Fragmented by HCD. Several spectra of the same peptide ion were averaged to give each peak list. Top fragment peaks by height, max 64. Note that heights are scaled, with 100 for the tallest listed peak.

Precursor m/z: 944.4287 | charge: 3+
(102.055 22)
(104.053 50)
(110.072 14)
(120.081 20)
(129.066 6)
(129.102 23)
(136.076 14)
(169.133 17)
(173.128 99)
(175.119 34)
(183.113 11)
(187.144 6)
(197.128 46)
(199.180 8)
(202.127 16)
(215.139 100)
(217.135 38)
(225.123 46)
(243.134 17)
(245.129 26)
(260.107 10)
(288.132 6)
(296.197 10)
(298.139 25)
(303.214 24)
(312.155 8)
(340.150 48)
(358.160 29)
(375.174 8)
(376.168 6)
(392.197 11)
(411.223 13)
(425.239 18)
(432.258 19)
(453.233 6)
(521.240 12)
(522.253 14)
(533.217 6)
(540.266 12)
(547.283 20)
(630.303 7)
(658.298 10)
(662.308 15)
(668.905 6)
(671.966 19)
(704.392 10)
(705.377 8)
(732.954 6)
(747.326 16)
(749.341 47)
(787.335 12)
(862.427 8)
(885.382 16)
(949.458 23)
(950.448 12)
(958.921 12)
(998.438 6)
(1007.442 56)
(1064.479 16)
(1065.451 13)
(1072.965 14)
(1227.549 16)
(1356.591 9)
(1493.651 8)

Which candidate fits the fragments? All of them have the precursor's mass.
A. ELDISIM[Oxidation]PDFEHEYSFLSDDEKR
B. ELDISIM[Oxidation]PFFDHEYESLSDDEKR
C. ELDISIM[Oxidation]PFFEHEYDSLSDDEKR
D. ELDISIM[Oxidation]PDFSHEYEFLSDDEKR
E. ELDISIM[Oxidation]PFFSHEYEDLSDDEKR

C, that is, ELDISIM[Oxidation]PFFEHEYDSLSDDEKR. Matches (b and y ions) = 13 for A, 14 for B, 19 for C, 12 for D and 13 for E.

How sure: very high
Fragment annotation: 175.119 = y1+ | 303.214 = y2+ | 432.258 = y3+ | 547.283 = y4+ | 662.308 = y5+ | 749.341 = y6+ | 375.174 = y6++ | 862.427 = y7+ | 949.458 = y8+ | 1064.479 = y9+ | 1227.549 = y10+ | 1356.591 = y11+ | 1493.651 = y12+ | 747.326 = y12++ | 885.382 = y14++ | 958.921 = y15++ | 1007.442 = y16++ | 243.134 = b2+ | 358.160 = b3+ | 998.438 = y16-H2O++ | 225.123 = b2-H2O+ | 340.150 = b3-H2O+ | 453.233 = b4-H2O+ | 540.266 = b5-H2O+ | 102.055 = a1+ | 215.139 = a2+ | 217.135 = internal PF-CO | 245.129 = internal PF | 392.197 = internal PFF | 521.240 = internal PFFE | 658.298 = internal PFFEH | 787.335 = internal PFFEHE | 104.053 = imm M | 110.072 = imm H | 120.081 = imm F | 136.076 = imm Y | 950.448 = y8+ isotope